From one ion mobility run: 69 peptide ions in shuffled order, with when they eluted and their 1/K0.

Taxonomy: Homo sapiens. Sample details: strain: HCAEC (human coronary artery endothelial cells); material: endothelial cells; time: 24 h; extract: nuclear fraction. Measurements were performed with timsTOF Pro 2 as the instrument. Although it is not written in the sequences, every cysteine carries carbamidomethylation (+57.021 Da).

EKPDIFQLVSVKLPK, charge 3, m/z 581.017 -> 1/K0 0.878, RT 41.3 min
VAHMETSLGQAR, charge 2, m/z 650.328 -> 1/K0 0.940, RT 10.4 min
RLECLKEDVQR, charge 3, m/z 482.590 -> 1/K0 0.778, RT 9.9 min
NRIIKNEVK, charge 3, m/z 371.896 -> 1/K0 0.733, RT 7.1 min
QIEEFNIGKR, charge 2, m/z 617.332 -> 1/K0 0.938, RT 16.3 min
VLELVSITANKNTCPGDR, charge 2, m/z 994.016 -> 1/K0 1.219, RT 27.4 min
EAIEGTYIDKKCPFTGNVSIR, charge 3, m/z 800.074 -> 1/K0 0.959, RT 27.1 min
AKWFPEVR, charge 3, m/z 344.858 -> 1/K0 0.692, RT 20.3 min
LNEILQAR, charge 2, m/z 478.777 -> 1/K0 0.819, RT 17.1 min
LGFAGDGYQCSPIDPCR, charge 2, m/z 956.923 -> 1/K0 1.112, RT 31.9 min
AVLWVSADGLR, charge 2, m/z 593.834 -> 1/K0 0.913, RT 35.9 min
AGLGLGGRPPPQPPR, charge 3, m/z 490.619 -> 1/K0 0.792, RT 19.6 min
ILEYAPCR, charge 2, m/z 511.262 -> 1/K0 0.833, RT 16.7 min
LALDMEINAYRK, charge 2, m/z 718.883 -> 1/K0 1.030, RT 28.3 min
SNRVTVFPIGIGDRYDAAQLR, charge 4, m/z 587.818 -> 1/K0 0.870, RT 34.7 min
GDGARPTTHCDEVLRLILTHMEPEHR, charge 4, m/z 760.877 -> 1/K0 1.005, RT 29.6 min
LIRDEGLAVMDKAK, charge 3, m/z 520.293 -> 1/K0 0.849, RT 18.1 min
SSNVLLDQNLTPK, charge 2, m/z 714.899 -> 1/K0 0.999, RT 27.2 min
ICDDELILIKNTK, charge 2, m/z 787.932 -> 1/K0 1.054, RT 27.8 min
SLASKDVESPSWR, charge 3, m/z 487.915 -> 1/K0 0.771, RT 16.0 min
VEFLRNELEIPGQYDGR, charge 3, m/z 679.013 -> 1/K0 0.881, RT 36.2 min
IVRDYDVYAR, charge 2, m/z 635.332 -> 1/K0 0.956, RT 13.5 min
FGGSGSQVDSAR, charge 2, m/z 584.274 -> 1/K0 0.891, RT 8.8 min
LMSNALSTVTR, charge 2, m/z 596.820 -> 1/K0 0.909, RT 22.0 min
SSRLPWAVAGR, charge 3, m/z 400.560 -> 1/K0 0.742, RT 20.4 min
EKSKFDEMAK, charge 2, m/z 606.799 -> 1/K0 0.898, RT 7.9 min
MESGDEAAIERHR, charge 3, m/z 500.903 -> 1/K0 0.805, RT 13.1 min
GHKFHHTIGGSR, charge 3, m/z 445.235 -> 1/K0 0.706, RT 6.6 min
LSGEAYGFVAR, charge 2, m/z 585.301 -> 1/K0 0.912, RT 22.3 min
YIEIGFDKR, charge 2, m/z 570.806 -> 1/K0 0.906, RT 20.8 min
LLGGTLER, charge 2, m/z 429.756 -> 1/K0 0.808, RT 7.3 min
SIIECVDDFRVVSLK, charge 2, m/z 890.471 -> 1/K0 1.136, RT 41.4 min
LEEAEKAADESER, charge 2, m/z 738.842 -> 1/K0 0.995, RT 8.2 min
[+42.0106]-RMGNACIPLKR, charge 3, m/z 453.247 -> 1/K0 0.761, RT 11.1 min
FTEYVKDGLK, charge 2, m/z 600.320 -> 1/K0 0.939, RT 15.9 min
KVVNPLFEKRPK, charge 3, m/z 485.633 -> 1/K0 0.802, RT 10.5 min
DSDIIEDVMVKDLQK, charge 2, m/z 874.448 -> 1/K0 1.140, RT 41.1 min
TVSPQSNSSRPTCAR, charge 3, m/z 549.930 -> 1/K0 0.857, RT 18.3 min
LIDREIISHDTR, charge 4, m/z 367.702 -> 1/K0 0.724, RT 13.6 min
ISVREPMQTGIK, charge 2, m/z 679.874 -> 1/K0 0.965, RT 16.9 min
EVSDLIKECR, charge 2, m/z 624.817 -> 1/K0 0.927, RT 15.6 min
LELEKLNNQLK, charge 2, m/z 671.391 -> 1/K0 0.976, RT 21.1 min
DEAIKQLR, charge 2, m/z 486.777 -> 1/K0 0.840, RT 9.7 min
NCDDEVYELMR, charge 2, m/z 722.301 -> 1/K0 0.977, RT 30.0 min
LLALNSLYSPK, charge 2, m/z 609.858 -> 1/K0 0.954, RT 35.7 min
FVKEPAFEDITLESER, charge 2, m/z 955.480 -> 1/K0 1.134, RT 32.5 min
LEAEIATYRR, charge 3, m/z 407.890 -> 1/K0 0.756, RT 13.7 min
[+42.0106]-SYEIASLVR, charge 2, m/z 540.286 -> 1/K0 0.869, RT 32.2 min
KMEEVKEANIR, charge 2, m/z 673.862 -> 1/K0 0.956, RT 8.4 min
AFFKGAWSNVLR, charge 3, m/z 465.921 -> 1/K0 0.778, RT 33.6 min
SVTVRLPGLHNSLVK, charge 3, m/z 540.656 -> 1/K0 0.820, RT 26.5 min
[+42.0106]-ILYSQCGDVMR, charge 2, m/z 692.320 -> 1/K0 0.966, RT 37.9 min
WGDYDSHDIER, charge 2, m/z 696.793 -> 1/K0 0.962, RT 15.0 min
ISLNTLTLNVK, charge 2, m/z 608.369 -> 1/K0 0.927, RT 36.6 min
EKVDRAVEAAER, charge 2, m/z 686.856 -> 1/K0 0.958, RT 15.0 min
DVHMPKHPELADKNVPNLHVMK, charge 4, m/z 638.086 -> 1/K0 0.918, RT 22.4 min
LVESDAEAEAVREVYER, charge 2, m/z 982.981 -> 1/K0 1.246, RT 27.9 min
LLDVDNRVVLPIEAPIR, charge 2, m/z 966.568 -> 1/K0 1.180, RT 44.1 min
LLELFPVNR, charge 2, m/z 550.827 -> 1/K0 0.871, RT 40.3 min
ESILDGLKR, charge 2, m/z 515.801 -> 1/K0 0.865, RT 21.5 min
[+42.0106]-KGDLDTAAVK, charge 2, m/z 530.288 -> 1/K0 0.867, RT 22.8 min
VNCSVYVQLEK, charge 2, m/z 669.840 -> 1/K0 0.987, RT 19.2 min
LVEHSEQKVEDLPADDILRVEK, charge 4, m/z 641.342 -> 1/K0 0.920, RT 26.8 min
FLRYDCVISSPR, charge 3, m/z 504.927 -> 1/K0 0.815, RT 24.8 min
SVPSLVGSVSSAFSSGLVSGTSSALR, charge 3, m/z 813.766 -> 1/K0 1.012, RT 24.8 min
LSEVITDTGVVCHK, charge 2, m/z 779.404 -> 1/K0 1.068, RT 20.2 min
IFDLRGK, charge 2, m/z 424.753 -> 1/K0 0.796, RT 14.3 min
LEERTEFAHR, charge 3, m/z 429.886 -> 1/K0 0.727, RT 8.2 min
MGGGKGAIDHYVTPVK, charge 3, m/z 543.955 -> 1/K0 0.825, RT 13.8 min